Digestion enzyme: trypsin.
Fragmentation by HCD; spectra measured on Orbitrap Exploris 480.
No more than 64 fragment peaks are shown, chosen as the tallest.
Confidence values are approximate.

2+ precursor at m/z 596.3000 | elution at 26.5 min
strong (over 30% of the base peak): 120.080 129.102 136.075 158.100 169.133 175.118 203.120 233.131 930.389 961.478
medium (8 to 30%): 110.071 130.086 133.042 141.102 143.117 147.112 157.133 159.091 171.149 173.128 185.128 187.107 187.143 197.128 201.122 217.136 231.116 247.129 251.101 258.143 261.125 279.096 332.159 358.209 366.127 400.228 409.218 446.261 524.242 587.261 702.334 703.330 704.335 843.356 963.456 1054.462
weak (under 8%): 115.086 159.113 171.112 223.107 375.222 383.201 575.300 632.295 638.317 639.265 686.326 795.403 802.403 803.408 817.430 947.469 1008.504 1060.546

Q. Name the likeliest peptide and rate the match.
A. MVGSIEEAVEK - 0.99

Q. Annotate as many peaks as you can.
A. 129.102 -> y1-H2O+, 130.086 -> y1-NH3+, 147.112 -> y1+, 203.120 -> a2+, 231.116 -> b2+, 258.143 -> y2-H2O+, 375.222 -> y3+, 409.218 -> y7++, 446.261 -> y4+, 575.300 -> y5+, 686.326 -> y6-H2O+, 704.335 -> y6+, 817.430 -> y7+, 961.478 -> y9+, 1060.546 -> y10+

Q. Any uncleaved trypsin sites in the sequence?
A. Missed sites: 0.

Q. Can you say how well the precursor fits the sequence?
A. From the calculated m/z, 596.2999, an error of +0.1 ppm follows.